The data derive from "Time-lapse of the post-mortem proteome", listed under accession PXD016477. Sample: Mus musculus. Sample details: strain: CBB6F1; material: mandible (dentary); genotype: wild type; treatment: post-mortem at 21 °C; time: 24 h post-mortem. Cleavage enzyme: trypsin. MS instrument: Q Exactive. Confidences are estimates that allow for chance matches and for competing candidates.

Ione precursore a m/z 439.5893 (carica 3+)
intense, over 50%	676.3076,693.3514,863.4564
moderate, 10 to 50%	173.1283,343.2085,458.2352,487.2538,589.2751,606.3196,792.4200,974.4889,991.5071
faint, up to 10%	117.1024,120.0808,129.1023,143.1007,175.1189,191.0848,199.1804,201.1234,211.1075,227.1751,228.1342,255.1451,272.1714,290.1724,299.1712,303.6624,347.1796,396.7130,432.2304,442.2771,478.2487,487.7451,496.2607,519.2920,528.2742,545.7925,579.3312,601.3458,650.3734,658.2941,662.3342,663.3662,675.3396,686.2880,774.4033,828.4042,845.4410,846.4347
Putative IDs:
* LIVQAVSSSKER (confidence 99%)
Molecular formula: C56H101N17O19
Calculated mass: 1315.7460 Da
Cleavages seen: 8 of 11
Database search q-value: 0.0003
Protein's organism: Mus musculus
Precursor neutral mass: 1315.746 Da
Termini: one end was not made by the enzyme
Order taken from the database: S9-E11
Assigned peaks:
175.1189: y1
519.2920: y4
606.3196: y5
303.6624: y5^2+
693.3514: y6
347.1796: y6^2+
792.4200: y7
396.7130: y7^2+
863.4564: y8
432.2304: y8^2+
991.5071: y9
496.2607: y9^2+
545.7925: y10^2+
227.1751: b2
675.3396: y6-H2O
774.4033: y7-H2O
845.4410: y8-H2O
846.4347: y8-NH3
974.4889: y9-NH3
487.2538: y9-H2O^2+
487.7451: y9-NH3^2+
199.1804: a2
228.1342: int(VQ)
299.1712: int(VQA)